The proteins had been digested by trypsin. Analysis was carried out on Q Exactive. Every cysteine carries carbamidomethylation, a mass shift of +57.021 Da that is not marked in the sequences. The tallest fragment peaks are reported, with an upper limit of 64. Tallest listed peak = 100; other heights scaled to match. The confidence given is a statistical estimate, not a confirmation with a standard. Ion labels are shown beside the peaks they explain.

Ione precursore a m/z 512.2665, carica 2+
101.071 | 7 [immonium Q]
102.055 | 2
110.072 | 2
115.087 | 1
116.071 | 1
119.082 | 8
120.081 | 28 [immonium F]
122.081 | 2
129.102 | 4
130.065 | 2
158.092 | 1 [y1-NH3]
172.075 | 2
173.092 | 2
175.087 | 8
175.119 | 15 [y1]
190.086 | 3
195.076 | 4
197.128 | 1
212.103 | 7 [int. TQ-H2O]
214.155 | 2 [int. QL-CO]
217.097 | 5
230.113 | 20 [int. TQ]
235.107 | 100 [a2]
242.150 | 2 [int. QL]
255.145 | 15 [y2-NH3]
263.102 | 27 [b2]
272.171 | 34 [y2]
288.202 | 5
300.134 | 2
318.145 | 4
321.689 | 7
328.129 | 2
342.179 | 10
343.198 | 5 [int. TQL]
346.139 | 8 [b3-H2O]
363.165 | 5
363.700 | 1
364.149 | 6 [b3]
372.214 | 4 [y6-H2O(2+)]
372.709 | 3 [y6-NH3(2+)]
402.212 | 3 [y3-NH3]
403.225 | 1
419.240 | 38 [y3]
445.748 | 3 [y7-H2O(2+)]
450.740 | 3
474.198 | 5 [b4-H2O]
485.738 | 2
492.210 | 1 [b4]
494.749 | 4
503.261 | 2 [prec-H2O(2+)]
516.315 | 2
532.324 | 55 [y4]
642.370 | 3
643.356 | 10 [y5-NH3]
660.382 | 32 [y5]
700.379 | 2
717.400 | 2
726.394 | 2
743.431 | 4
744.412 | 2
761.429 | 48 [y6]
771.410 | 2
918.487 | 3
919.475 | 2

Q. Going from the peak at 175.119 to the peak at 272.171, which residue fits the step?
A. The residue matching the gap of 97.052 is proline (P), residue mass 97.053.

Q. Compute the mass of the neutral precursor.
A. By the relation M = (m/z − 1.00728) × 2, M is 1022.518 Da.

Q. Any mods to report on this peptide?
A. No, there is none to report.

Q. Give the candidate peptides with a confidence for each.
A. DFTQLFPR
Confidence: 99%

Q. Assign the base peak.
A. The identity of the m/z 235.107 peak is a2: the first 2 residues (DF), charge 1+, minus CO.

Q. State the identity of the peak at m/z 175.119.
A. Identity of m/z 175.119: y1 - the last residue (R), charge 1+.

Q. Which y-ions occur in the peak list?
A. y1, y2, y3, y4, y5 and y6.